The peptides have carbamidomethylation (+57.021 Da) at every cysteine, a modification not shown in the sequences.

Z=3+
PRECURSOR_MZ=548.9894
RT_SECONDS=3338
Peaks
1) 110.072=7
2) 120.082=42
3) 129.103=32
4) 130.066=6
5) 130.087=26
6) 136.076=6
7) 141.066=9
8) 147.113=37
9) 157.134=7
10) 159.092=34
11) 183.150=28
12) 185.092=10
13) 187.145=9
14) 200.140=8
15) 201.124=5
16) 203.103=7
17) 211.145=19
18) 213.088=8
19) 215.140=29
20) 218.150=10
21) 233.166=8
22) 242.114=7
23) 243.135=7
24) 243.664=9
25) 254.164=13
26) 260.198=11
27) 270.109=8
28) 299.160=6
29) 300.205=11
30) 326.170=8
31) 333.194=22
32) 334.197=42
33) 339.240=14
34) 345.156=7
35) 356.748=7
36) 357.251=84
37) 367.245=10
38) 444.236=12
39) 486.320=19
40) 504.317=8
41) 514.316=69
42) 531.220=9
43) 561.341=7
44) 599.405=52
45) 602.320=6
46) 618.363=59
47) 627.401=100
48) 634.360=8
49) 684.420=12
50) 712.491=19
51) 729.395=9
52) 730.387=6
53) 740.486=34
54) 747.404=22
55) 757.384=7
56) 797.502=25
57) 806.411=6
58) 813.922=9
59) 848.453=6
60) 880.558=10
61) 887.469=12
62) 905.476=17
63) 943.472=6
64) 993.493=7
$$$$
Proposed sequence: PRLFILGTEGGFPLK
Confidence: 0.99
Modified residues: none; Monoisotopic mass: 1643.9399 Da; Error: +3.9 ppm; Share of listed intensity explained: 68%; Cleavages seen: 13 of 14; Organism: Homo sapiens; Stretches of unproven order: P1-R2
Marked peaks: 120.082: imm(F), 129.103: y1-18, 130.087: y1-17, 147.113: y1, 183.150: int. PL-28, 211.145: int. PL, 254.164: b2, 260.198: y2, 339.240: y3-18, 357.251: y3, 367.245: b3, 444.236: y9-18^2, 486.320: a4, 504.317: y4, 514.316: b4, 561.341: y5, 599.405: a5, 618.363: y6, 627.401: b5, 712.491: a6, 729.395: y7-18, 730.387: y7-17, 740.486: b6, 747.404: y7, 797.502: b7, 848.453: y8, 887.469: y9-18, 905.476: y9

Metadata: Organism(s): Homo sapiens. The fragments were produced by HCD.